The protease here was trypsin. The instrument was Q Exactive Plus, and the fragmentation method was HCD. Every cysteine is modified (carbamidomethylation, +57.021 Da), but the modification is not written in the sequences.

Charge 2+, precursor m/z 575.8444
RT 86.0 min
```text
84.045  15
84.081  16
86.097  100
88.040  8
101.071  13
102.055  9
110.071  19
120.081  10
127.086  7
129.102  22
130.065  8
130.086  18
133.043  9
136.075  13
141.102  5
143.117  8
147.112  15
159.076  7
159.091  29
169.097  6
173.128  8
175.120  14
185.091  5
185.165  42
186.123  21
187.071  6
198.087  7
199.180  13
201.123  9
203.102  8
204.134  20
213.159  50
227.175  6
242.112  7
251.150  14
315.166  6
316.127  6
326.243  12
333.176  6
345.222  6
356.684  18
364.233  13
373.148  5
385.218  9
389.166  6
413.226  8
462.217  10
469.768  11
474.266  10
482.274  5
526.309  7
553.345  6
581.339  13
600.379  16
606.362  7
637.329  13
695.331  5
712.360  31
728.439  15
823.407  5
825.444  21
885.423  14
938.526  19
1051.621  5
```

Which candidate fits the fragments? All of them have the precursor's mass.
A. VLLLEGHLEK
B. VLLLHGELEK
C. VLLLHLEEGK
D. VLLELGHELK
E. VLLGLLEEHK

Answer: C, VLLLHLEEGK. The number of matched b and y ions is 11 for A, 11 for B, 14 for C, 9 for D and 9 for E.

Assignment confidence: 99%
Marked peaks:
y1	147.112
y2	204.134
y3	333.176
y4	462.217
y6	712.360
y6++	356.684
y7	825.444
y7++	413.226
y8	938.526
y8++	469.768
y9	1051.621
y9++	526.309
b2	213.159
b3	326.243
y1-H2O	129.102
y1-NH3	130.086
y2-H2O	186.123
y3-H2O	315.166
y6-NH3	695.331
a2	185.165
EG-CO internal	159.076
EG internal	187.071
LL-CO internal	199.180
LL internal	227.175
LH internal	251.150
LLH internal	364.233
E-H2O immonium	84.045
K-NH3 immonium	84.081
L/I immonium	86.097
E immonium	102.055
H immonium	110.071
Looks chimeric with: RVEPVCSGLQAQILR (3+), giving y1 175.120, b3 385.218, b4 482.274, b5 581.339, y5 600.379, y6 728.439, b8 885.423